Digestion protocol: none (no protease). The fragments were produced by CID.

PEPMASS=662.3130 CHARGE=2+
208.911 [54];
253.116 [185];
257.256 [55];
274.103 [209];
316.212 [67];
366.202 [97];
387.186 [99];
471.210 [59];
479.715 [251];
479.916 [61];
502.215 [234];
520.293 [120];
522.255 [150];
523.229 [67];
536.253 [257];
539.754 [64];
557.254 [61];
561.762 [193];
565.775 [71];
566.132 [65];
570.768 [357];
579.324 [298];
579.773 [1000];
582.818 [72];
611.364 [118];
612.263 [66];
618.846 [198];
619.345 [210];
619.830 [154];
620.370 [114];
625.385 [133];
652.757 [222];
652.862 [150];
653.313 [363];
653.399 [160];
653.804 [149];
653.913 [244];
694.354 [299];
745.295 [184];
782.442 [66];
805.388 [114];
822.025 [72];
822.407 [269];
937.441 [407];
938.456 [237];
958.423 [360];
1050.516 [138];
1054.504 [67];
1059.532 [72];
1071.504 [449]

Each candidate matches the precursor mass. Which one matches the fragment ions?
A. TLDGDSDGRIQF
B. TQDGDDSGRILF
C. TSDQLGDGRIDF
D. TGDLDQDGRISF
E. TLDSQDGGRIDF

Answer: D (TGDLDQDGRISF). How many b and y ions match? 5 for A, 2 for B, 2 for C, 16 for D and 2 for E.

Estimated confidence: near certain, 99%
Marked peaks: y2 +SF at 253.116, y3 +I at 366.202, y5 +GR at 579.324, y6 +D at 694.354, y7 +Q at 822.407, y8 +D at 937.441, y9 +L at 1050.516, b3 +TGD at 274.103, b4 +L at 387.186, b5 +D at 502.215, b7 +QD at 745.295, b9 +GR at 958.423, b9²⁺ at 479.715, b10 +I at 1071.504, b10²⁺ at 536.253, b11²⁺ +S at 579.773, y7-NH3 at 805.388, b6-H2O at 612.263, b11-H2O²⁺ at 570.768, p-H2O²⁺ at 653.313, p-NH3²⁺ at 653.804